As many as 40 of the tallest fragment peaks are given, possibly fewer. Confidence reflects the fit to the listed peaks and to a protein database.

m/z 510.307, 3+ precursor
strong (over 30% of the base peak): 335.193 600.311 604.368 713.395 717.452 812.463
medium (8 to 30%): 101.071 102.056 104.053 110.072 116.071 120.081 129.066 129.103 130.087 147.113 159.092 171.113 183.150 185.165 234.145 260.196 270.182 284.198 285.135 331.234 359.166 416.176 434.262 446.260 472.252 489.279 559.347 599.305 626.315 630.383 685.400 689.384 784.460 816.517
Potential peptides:
1. RSDLQLVLGLVTSK (prob. 0.99)
Modified residues: none
Calculated mass: 1527.8984 Da
Bond coverage: 10 of 13
Species: Bacillus subtilis
Measured neutral mass: 1527.899 Da
Order not shown by the fragments: R1-D3, G9-L10
Explained peaks:
101.071 → immonium Q
129.103 → y1-H2O
130.087 → y1-NH3
147.113 → y1
171.113 → LG internal
234.145 → y2
270.182 → VLG internal
284.198 → LGL internal
335.193 → y3
359.166 → b3
434.262 → y4
472.252 → b4
600.311 → b5
604.368 → y6
685.400 → a6
713.395 → b6
717.452 → y7
812.463 → b7
816.517 → y8

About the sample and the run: Sample organism: Bacillus subtilis subsp. subtilis str. 168. The sample: strain: 168. Proteins were subjected to digestion with trypsin. Source instrument: Q Exactive.